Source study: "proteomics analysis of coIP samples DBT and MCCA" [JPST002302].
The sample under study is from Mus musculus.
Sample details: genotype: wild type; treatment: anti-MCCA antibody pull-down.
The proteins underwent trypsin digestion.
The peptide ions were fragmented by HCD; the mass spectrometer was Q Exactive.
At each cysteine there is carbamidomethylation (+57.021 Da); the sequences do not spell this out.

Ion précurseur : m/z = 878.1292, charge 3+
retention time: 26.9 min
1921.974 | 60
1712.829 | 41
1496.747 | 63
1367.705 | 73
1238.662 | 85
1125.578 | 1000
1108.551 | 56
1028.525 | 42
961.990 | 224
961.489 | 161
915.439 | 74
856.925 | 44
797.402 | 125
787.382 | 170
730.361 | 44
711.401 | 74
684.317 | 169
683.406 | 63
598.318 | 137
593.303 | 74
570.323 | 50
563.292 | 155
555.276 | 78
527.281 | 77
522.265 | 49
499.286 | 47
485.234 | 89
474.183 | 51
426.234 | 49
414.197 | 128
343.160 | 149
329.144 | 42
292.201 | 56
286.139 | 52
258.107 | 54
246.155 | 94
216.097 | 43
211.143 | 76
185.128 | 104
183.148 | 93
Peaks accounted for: 246.16 is y2 | 522.27 is y4 | 593.30 is y5 | 730.36 is y6 | 787.38 is y7 | 915.44 is y8 | 1028.53 is y9 | 1125.58 is y10 | 563.29 is y10²⁺ | 1238.66 is y11 | 1367.71 is y12 | 1496.75 is y13 | 1921.97 is y17 | 961.49 is y17²⁺ | 185.13 is b2 | 598.32 is b6 | 711.40 is b7 | 1108.55 is y10-NH3 | 570.32 is a6 | 683.41 is a7 | 183.15 is internal-IP-CO | 211.14 is internal-IP | 216.10 is internal-SQ | 258.11 is internal-QE | 286.14 is internal-EK(fo) | 329.14 is internal-AAGE | 343.16 is internal-GEK(fo) | 414.20 is internal-AGEK(fo) | 426.23 is internal-PLSQ | 474.18 is internal-SQEE | 555.28 is internal-PLSQE | 684.32 is internal-PLSQEE | 961.99 is y17²⁺ iso1
Proposed peptides:
* IAAGEK(fo)IPLSQEEIPLQGHAFEAR (prob. 90%)
Theoretical neutral mass: 2631.3657 Da
Precursor mass error: +0.0 ppm
Cleavages seen: 14 of 23
Taxon: Mus musculus